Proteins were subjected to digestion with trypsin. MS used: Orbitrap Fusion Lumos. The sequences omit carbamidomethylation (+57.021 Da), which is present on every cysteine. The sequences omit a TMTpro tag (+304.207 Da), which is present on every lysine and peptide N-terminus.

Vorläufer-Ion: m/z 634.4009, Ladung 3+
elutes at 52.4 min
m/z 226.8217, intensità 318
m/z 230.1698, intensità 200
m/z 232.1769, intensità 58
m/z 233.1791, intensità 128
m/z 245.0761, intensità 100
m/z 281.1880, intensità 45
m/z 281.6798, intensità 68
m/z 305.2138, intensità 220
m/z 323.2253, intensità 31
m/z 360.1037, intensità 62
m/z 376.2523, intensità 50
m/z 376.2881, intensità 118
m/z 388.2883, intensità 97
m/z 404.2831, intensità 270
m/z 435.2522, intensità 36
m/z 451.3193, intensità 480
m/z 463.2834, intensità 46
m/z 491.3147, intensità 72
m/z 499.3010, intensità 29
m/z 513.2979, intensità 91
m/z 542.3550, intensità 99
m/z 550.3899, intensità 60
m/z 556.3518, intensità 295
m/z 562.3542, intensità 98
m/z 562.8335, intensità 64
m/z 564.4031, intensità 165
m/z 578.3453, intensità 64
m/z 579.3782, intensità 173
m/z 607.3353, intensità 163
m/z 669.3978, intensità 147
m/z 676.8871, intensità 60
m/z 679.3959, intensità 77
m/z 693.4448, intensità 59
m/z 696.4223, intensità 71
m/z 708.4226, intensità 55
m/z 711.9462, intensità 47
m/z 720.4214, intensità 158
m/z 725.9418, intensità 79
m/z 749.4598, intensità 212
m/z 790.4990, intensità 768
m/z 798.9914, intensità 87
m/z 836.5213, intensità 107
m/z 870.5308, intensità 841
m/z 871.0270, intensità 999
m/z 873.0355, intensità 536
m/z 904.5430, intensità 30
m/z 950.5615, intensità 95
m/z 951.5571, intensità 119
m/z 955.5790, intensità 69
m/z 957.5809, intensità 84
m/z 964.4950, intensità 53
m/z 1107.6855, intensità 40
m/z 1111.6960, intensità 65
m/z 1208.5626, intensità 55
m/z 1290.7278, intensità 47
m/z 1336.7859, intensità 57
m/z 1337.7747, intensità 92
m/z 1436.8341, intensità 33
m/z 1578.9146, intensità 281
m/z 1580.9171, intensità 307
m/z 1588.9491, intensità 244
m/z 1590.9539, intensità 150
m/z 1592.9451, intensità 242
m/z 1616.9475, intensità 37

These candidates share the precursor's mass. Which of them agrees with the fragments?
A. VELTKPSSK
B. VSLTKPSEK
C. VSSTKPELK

Candidate C: VSSTKPELK. The b and y ion matches total 4 for A, 5 for B and 13 for C.

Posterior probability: 99%
Peak identities:
305.21: intact tag
376.29: a1
404.28: b1
451.32: y1
491.31: b2
556.35: b5^2
564.40: y2
578.35: b3
669.40: b7^2
679.40: b4
693.44: y3
708.42: int SSTK
725.94: b8^2
749.46: y8^2
790.50: y4
1111.70: b5